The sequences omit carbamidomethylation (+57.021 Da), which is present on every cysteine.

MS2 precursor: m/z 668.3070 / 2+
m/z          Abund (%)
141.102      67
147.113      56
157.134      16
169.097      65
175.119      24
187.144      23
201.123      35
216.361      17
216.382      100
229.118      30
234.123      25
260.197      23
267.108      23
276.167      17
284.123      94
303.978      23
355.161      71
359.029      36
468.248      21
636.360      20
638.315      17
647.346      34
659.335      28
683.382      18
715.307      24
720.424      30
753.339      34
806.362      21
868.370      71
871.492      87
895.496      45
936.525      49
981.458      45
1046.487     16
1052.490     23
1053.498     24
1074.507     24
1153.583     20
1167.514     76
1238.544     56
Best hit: PADALDDENTFK
How sure: secure
Mods: none; Chemical formula: C57H86N14O23; Monoisotopic mass: 1334.5990 Da; Error: +0.3 ppm; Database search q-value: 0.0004; From protein: Double-strand break repair protein (MRE11, A0AAA9TNG2); Location: 3-14; Species: Bos taurus; Termini: one end was not made by the enzyme
Peak identities: 284.123 = b3, 1167.514 = y10, 868.370 = y7, 355.161 = b4, 141.102 = a2, 169.097 = b2, 147.113 = y1, 1238.544 = y11, 981.458 = y8, 201.123 = int. LD-28, 753.339 = y6, 229.118 = int. LD, 1053.498 = y9 iso1, 1052.490 = y9, 468.248 = b5, 638.315 = y5

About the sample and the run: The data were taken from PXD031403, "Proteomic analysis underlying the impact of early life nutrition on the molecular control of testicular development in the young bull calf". Species sampled: Bos taurus. The sample: material: testes parenchyma. The protein sample was treated with trypsin for digestion. Run on Q Exactive, fragmented with HCD.